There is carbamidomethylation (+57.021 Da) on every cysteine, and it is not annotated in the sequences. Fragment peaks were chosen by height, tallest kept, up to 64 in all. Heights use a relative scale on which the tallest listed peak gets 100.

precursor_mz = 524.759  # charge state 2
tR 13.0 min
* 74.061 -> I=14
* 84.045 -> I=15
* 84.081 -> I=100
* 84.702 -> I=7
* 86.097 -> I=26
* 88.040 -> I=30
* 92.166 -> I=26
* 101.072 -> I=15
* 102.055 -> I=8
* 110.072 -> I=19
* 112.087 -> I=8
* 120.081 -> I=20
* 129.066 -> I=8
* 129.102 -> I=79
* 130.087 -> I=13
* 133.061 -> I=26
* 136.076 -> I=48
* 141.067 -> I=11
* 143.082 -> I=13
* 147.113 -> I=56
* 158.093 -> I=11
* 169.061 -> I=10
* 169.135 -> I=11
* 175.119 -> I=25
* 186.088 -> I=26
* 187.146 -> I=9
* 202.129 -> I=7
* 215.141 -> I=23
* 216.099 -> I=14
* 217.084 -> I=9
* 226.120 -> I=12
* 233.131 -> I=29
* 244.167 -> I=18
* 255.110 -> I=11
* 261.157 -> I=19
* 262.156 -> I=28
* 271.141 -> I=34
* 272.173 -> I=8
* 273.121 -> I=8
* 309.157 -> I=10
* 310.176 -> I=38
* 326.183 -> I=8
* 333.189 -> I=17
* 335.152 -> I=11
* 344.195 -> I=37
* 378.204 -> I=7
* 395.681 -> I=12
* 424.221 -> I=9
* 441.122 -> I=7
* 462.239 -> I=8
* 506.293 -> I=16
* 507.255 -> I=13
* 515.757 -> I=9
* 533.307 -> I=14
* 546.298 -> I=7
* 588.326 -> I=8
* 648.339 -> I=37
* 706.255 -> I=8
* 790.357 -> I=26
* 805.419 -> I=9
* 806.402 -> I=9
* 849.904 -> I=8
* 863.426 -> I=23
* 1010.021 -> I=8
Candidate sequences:
* ANSQDSLASR | 99%
Modifications: none
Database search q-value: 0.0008
Protein match: Microtubule-associated protein 1S (Map1s, Q8C052)
Location: 460-469
Order not shown by the fragments: A1-N2, S6-L7
Annotated peaks: imm. Q-NH3 at 84.045 | imm. L/I at 86.097 | imm. D at 88.040 | imm. Q at 101.072 | imm. R-NH3 at 112.087 | a2 at 158.093 | b2-NH3 at 169.061 | y1 at 175.119 | b2 at 186.088 | b3-H2O at 255.110 | y2 at 262.156 | b3 at 273.121 | y3 at 333.189 | prec-H2O++ at 515.757 | y5 at 533.307 | y6 at 648.339 | y8 at 863.426

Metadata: The biological source of the sample is Mus musculus. Experimental condition: material: brain tryptic digest; dose: 100 ng peptide injected. The proteins had been digested by trypsin. These are HCD spectra acquired on Q Exactive.